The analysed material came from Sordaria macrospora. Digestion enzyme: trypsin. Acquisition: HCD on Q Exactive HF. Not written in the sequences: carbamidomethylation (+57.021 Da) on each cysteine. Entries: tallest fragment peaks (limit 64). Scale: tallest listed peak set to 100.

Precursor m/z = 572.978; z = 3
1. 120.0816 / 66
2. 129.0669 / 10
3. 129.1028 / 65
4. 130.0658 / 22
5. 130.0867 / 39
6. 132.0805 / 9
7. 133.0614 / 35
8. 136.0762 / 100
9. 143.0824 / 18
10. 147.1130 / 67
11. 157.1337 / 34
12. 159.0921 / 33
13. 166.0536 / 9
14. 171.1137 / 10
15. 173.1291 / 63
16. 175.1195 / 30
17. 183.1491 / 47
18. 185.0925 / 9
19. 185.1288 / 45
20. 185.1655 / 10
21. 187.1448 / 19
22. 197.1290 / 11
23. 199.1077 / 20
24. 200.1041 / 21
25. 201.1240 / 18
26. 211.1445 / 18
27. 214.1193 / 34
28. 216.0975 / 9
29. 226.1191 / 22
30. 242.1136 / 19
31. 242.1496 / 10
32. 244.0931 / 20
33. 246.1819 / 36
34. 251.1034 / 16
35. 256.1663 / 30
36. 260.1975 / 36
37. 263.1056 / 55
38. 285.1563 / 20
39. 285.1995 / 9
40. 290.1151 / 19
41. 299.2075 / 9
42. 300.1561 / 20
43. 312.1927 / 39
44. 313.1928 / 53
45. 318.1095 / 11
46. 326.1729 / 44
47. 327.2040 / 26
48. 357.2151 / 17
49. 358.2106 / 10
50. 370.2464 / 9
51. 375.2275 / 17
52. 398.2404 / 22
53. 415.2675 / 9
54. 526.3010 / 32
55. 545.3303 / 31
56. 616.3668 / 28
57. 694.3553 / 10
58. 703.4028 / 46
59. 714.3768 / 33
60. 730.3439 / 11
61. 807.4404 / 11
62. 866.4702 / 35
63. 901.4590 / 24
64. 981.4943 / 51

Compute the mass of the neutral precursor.
Mass (neutral) 1715.912 Da, computed as (m/z − 1.00728) × 3.

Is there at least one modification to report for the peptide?
Negative.

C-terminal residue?
Lysine (K)

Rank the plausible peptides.
#1 LAAAAQPLDYSAGLEVK (confidence 0.99)

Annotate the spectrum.
Imm-Y	136.0762
y1	147.1130
y1-H2O	129.1028
y9	981.4943
y7	703.4028
b2	185.1288
int(PLD)	326.1729
y1-NH3	130.0867
y2	246.1819
y8	866.4702
a2	157.1337
int(AAA)	214.1193
b6	526.3010
y5	545.3303
b3	256.1663
y6	616.3668
b4	327.2040
b5	398.2404
int(GLE)	300.1561
int(AAAA)	285.1563
y3-H2O	357.2151
y3	375.2275
int(AGL)	242.1496
a4	299.2075
int(SAG)	216.0975
a5	370.2464

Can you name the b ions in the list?
b2, b3, b4, b5 and b6.

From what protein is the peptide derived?
Eukaryotic translation initiation factor 3 subunit L (SMACR_00095, A0A8S8ZTP2), residues 58 to 74.

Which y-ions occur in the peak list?
y1, y2, y3, y5, y6, y7, y8 and y9.

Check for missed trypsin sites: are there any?
No missed sites.